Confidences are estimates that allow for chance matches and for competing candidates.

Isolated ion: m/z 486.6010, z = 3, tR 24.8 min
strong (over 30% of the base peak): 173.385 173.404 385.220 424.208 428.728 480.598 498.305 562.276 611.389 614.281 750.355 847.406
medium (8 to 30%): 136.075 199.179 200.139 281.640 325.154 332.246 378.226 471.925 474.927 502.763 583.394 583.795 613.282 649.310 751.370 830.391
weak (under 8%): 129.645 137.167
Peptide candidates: {"RLN[Deamidated]LLPTSHSYR": "95%"}
PTMs: deamidation on N3 | Formula: C64H104N20O19 | Precursor error: +1.7 ppm | Backbone bonds with an ion: 6 of 11 | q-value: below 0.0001 | Source protein: NAD-specific glutamate dehydrogenase (gdhB, A0A0D8FYP6) | Position in protein: 340-351 | Species: Ferrimicrobium acidiphilum | Residues the ladder does not order: R1-N3, H9-R12
Peak assignments:
ion	m/z
y4	562.276
y4^2	281.640
y5	649.310
y5^2	325.154
y6	750.355
y7	847.406
y7^2	424.208
b3	385.220
b4	498.305
b5	611.389
y7-NH3	830.391
a5	583.394
prec-H2O^3	480.598
Imm-Y	136.075

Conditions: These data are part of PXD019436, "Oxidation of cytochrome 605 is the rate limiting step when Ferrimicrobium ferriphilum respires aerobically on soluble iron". The specimen is from Ferrimicrobium acidiphilum DSM 19497. Cells lysed in 1% SDS with sonication, reduced with TCEP, alkylated with iodoacetamide, chloroform-methanol precipitated, trypsin digested, SepPak cleaned, basic reverse phase fractionated into 12 fractions; nano C18 LC on Orbitrap Fusion, DDA HCD. Sample details: run type: fraction series; strain: DSM 19497; material: cells; fraction: basic reverse phase fraction 11. Peptides were generated by digestion with trypsin. For these measurements the instrument was Orbitrap Fusion and fragmentation was done by HCD.